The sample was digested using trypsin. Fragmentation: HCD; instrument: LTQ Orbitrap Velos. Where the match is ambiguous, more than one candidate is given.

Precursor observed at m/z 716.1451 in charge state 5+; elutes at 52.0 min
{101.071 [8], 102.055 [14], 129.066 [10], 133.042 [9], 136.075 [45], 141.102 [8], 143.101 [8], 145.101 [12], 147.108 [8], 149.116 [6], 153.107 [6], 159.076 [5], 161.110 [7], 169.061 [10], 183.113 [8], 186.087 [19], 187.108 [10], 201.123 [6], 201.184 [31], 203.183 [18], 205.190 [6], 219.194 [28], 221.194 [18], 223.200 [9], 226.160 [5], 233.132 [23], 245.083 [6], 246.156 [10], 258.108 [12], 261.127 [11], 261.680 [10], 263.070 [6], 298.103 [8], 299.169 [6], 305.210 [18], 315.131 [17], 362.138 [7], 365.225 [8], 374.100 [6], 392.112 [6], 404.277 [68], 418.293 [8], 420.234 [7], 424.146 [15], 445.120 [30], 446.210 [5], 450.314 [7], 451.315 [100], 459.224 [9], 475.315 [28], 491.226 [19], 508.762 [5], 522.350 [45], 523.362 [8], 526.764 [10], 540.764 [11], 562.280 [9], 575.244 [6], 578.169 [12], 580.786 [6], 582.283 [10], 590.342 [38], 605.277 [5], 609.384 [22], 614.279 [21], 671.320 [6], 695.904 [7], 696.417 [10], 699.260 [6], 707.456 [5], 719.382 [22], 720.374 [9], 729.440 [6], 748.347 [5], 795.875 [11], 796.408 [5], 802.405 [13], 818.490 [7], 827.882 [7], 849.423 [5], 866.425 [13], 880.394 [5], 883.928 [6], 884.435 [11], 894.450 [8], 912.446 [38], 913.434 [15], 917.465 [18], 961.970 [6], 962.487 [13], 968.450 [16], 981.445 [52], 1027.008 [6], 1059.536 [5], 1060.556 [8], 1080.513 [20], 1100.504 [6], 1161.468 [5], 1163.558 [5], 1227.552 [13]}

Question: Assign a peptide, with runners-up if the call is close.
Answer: (itraq8)-VADEM(ox)DVM(ox)LGQEVGYSIRFEDC(cam)SSAK(itraq8) - 0.99

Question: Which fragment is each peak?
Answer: 451.315 (y1), 404.277 (b1), 981.445 (b6), 522.350 (y2), 136.075 (Y immonium), 912.446 (y13++), 590.342 (b3), 475.315 (b2), 233.132 (M(ox)L-CO internal), 719.382 (b4), 609.384 (y3), 1080.513 (b7), 186.087 (GQ internal), 305.210 (tag ion), 315.131 (GQE internal), 102.055 (E immonium), 866.425 (b5), 1227.552 (b8), 962.487 (y14++ M+1), 802.405 (y11++), 258.108 (QE internal), 884.435 (y12++ M+1), 261.127 (M(ox)L internal), 261.680 (y2++), 696.417 (y4), 720.374 (b4 M+1), 133.042 (C(cam) immonium), 101.071 (Q immonium), 183.113 (SI-H2O internal), 523.362 (y2 M+1), 362.138 (M(ox)DV internal), 961.970 (y14++), 201.123 (SI internal), 299.169 (LGQ internal), 1100.504 (y7), 374.100 (DEM(ox)-H2O internal), 392.112 (DEM(ox) internal), 263.070 (M(ox)D internal), 883.928 (y12++), 446.210 (M(ox)LGQ internal), 159.076 (SA internal), 226.160 (y1++), 1163.558 (b8-CH4SO)

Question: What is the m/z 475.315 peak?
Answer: At m/z 475.315 the ion is b2, which denotes the first 2 residues (VA), charge 1+.

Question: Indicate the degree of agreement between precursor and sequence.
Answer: Calculation gives m/z 716.1481, hence an error of -4.3 ppm.

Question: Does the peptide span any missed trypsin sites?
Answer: 1 in total, after R18.

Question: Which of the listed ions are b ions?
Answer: b1, b2, b3, b4, b5, b6, b7 and b8.